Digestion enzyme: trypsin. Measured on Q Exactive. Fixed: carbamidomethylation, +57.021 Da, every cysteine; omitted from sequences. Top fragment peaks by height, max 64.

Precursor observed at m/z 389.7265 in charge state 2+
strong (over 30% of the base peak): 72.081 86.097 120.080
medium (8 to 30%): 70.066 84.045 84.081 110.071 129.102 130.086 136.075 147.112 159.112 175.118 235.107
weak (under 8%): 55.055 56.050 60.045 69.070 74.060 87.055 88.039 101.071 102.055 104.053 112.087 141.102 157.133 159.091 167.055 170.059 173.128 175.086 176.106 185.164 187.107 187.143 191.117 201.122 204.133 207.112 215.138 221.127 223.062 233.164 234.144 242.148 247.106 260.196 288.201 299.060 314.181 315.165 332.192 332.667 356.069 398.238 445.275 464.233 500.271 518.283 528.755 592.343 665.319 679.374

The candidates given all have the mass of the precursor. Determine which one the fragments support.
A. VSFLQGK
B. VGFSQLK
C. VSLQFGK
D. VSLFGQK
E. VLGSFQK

A, peptide VSFLQGK. Matched b and y ion counts: 7 for A, 3 for B, 5 for C, 5 for D and 2 for E.

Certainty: 0.99
Annotation: y1 (147.11), y2 (204.13), y3 (332.19), y4 (445.28), y5 (592.34), y6 (679.37), b2 (187.11), y1-H2O (129.10), y1-NH3 (130.09), y3-H2O (314.18), y3-NH3 (315.17), a2 (159.11), internal-SF-CO (207.11), internal-SF (235.11), internal-LQ (242.15), S immonium (60.05), V immonium (72.08), Q-NH3 immonium (84.05), K-NH3 immonium (84.08), L/I immonium (86.10), Q immonium (101.07), F immonium (120.08)